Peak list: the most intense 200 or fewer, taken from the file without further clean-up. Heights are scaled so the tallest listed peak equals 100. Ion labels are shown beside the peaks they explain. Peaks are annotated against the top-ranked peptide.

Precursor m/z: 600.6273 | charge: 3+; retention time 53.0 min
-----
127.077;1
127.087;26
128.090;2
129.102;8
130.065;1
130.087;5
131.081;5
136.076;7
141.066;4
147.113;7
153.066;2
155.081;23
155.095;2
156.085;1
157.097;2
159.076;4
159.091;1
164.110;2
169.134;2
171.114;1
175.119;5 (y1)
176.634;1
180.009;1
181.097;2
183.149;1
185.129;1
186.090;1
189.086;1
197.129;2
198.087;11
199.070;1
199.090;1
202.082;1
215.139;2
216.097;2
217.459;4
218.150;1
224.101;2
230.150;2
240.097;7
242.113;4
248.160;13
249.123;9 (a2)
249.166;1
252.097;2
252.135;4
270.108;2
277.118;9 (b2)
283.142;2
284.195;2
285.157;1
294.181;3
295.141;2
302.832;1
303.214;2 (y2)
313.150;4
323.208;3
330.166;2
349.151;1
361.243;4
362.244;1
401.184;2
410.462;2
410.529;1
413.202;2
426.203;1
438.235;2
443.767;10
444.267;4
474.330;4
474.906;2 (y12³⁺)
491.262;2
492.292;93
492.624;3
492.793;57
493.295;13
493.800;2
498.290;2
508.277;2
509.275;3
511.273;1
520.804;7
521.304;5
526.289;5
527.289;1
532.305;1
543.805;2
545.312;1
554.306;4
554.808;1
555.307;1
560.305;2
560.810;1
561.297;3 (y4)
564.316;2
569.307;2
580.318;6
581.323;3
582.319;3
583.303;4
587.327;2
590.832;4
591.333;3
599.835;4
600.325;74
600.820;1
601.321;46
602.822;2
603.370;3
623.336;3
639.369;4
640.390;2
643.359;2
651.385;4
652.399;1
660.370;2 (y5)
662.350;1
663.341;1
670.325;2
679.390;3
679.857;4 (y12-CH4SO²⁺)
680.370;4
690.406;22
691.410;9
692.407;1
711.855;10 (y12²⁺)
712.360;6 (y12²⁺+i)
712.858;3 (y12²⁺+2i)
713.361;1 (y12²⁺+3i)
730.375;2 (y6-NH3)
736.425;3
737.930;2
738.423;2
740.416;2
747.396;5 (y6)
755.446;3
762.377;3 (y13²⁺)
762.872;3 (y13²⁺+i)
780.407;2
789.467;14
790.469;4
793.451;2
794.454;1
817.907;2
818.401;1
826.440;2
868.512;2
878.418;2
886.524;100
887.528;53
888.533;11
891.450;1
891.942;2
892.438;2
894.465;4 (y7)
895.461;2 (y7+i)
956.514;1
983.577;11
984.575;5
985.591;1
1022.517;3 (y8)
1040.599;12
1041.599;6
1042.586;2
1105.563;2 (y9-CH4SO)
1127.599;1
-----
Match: FETPGVM(ox)QFSVEEKR
Chance of being right: 90%
Modified residues: oxidation on M7; Theoretical neutral mass: 1798.8560 Da; Error: +2.3 ppm; Bonds covered: 9 of 14; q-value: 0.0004; Source protein: 2-oxoglutarate dehydrogenase-like, mitochondrial (Ogdhl, E9Q7L0); Position in protein: 244-258; Taxon: Mus musculus; Stretches of unproven order: F1-E2, P4-M7

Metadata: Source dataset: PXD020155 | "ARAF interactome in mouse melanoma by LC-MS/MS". The sample comes from Mus musculus. The sample: strain: NRAS-mutated mouse melanoma cells; material: cultured melanoma cells; medium: HAM F-12 with 10% fetal bovine serum; extract: anti-ARAF immunoprecipitation, on-bead tryptic digest. Enzymatic digestion was performed using trypsin. Instrument used: Q Exactive HF-X. Fragmentation used: HCD.